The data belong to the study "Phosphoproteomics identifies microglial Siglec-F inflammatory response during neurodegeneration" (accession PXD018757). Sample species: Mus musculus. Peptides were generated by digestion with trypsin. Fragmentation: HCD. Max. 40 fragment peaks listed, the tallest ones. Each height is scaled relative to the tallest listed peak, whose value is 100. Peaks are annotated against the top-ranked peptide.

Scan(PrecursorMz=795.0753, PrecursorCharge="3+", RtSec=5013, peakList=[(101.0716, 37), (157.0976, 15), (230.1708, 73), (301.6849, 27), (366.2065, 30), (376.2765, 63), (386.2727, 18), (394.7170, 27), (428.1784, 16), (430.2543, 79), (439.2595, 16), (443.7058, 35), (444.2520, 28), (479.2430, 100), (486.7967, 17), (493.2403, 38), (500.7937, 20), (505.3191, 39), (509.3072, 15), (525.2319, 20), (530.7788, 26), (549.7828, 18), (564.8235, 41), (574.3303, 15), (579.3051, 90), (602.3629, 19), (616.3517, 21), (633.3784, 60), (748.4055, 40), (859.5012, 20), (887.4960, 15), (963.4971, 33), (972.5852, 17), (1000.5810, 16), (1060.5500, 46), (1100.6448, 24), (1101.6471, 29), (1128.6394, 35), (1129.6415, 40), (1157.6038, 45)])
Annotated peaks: 376.2765 y1 +K[TMT6plex], 505.3191 y2 +E, 633.3784 y3 +Q, 748.4055 y4 +D, 963.4971 y6 +SQ, 1060.5500 y7 +P, 530.7788 y7^2, 1157.6038 y8 +P, 579.3051 y8^2, 386.2727 b1 +[TMT6plex]-R, 443.7058 b5^2, 493.2403 b6^2 +V, 549.7828 b7^2 +L, 616.3517 y3-NH3, 602.3629 b3-H3PO4, 301.6849 b3-H3PO4^2, 366.2065 b4-H3PO4^2, 394.7170 b5-H3PO4^2, 887.4960 b6-H3PO4, 444.2520 b6-H3PO4^2, 1000.5810 b7-H3PO4, 500.7937 b7-H3PO4^2, 1128.6394 b8-H3PO4, 564.8235 b8-H3PO4^2, 157.0976 GV internal, 428.1784 PSQD internal, 525.2319 PPSQD internal, 101.0716 imm Q, 230.1708 tag ion, 1129.6415 b8-H3PO4+i
Top candidate: [TMT6plex]-RFS[Phospho]EGVLQPPSQDQEK[TMT6plex] - confident, 99%
PTMs: a TMT 6/10/11-plex tag on the N-terminus, phosphorylation on S3 and a TMT 6/10/11-plex tag on K16; Calculated mass: 2382.1986 Da; Precursor mass error: +2.3 ppm; Intensity explained: 76%; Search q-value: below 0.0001; From protein: 182 kDa tankyrase-1-binding protein (Tnks1bp1, P58871); Residues: 427-442; Species: Mus musculus; Neutral mass: 2382.204 Da; Order taken from the database: F2-G5, S11-Q12